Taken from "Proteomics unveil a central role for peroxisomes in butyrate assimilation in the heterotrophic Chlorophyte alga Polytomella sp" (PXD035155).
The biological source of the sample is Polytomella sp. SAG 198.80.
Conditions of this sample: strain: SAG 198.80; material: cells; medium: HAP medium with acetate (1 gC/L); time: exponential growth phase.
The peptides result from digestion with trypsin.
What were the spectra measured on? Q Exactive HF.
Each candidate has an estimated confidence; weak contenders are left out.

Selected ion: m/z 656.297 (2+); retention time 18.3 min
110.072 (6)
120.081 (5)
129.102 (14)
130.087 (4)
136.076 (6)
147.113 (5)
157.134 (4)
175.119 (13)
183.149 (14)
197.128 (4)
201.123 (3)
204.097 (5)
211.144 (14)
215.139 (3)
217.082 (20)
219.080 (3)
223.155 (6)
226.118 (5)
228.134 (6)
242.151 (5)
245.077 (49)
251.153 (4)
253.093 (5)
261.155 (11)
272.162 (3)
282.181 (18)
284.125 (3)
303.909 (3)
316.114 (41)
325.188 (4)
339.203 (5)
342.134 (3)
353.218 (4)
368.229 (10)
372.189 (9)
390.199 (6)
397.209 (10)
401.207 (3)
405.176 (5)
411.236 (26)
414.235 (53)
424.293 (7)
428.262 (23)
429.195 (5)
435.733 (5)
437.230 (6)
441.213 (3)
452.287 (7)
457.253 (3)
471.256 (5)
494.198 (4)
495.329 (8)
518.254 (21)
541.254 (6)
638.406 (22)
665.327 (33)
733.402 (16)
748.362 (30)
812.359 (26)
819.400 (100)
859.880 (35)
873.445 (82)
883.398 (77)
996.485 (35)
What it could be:
1. DEALAM[+15.9949]FQENK - secure, 99%
Modified residues: oxidation on M6
Chemical formula: C55H86N14O21S
Explained intensity: 50%
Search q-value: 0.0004
Observed mass: 1310.579 Da
Order not fixed by the main ion series: D1-E2
Annotated peaks:
120.081 → immonium F
129.102 → y(1)-H2O+
130.087 → y(1)-NH3+
147.113 → y(1)+
217.082 → a(2)+
245.077 → b(2)+
261.155 → y(2)+
316.114 → b(3)+
372.189 → y(3)-H2O+
390.199 → y(3)+
405.176 → int(FQE)
429.195 → b(4)+
518.254 → y(4)+
665.327 → y(5)+
748.362 → y(6)-CH4SO+
812.359 → y(6)+
819.400 → y(7)-CH4SO+
883.398 → y(7)+
996.485 → y(8)+